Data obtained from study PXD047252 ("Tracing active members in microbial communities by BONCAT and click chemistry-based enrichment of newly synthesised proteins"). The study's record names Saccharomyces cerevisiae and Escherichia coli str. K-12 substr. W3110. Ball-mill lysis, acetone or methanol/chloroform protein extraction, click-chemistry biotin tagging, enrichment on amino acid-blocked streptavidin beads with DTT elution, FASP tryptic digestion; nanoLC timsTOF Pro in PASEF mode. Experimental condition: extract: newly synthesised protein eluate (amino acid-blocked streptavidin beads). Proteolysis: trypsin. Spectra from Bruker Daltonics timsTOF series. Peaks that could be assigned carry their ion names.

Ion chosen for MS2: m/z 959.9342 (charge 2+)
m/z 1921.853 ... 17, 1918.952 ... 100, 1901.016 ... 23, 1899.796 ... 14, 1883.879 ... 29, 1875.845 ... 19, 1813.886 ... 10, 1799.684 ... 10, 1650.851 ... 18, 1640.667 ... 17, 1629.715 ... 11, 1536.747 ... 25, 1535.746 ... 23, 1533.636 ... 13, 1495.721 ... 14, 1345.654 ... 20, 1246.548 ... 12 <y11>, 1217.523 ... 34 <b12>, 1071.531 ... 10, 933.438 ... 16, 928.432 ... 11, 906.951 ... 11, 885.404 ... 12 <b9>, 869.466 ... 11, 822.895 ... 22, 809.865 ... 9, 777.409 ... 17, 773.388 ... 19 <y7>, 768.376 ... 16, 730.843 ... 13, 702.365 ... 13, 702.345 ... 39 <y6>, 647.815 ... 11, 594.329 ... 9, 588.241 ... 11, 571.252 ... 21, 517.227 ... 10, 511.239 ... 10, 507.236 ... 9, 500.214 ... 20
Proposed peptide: VNVAGMTPDNM[+15.9949]APLC[+57.0215]EAI
Assignment confidence: 0.60
Measured neutral mass: 1917.854 Da